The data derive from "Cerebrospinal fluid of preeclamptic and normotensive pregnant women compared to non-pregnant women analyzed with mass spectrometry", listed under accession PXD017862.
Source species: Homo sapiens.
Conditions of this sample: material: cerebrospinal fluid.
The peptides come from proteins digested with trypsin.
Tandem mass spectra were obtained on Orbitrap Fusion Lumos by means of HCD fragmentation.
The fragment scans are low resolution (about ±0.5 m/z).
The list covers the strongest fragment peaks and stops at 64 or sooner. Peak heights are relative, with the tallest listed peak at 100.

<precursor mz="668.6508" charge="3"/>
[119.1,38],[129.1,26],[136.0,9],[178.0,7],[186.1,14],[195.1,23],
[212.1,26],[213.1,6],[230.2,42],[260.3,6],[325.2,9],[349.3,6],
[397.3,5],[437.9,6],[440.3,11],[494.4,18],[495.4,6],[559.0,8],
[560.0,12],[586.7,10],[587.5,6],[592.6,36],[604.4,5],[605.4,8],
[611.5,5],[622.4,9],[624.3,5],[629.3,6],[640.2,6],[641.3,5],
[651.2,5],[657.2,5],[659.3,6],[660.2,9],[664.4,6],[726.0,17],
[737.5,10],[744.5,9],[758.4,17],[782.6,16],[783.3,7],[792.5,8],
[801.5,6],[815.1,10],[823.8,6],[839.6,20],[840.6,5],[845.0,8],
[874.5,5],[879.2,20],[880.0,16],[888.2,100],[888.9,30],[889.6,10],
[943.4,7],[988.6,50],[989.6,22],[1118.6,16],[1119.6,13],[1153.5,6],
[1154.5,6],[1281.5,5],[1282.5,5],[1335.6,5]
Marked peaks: 129.1 [y1-H2O+], 212.1 [b2-H2O+], 230.2 [b2+], 260.3 [y2+], 397.3 [y3+], 437.9 [y7++], 494.4 [y4+], 495.4 [y4+ isotope], 560.0 [y9++], 592.6 [y15+++], 604.4 [y5-H2O+], 605.4 [y5-NH3+], 611.5 [y10++], 622.4 [y5+], 651.2 [b6-H2O+], 726.0 [y12++], 737.5 [y6+], 782.6 [y13++], 783.3 [b7+], 839.6 [y14++], 874.5 [y7+], 879.2 [y15-H2O++], 888.2 [y15++], 1118.6 [y9+], 1119.6 [y9+ isotope], 1335.6 [y11+]
Possible peptides:
* TQPNLDNCPFHDQPHLK [99%]
Mods: none | Formula: C87H130N26O27S | Error: -0.7 ppm | Bond coverage: 13 of 16 | Measured neutral mass: 2002.931 Da | Order not shown by the fragments: T1-Q2, P9-F10, L16-K17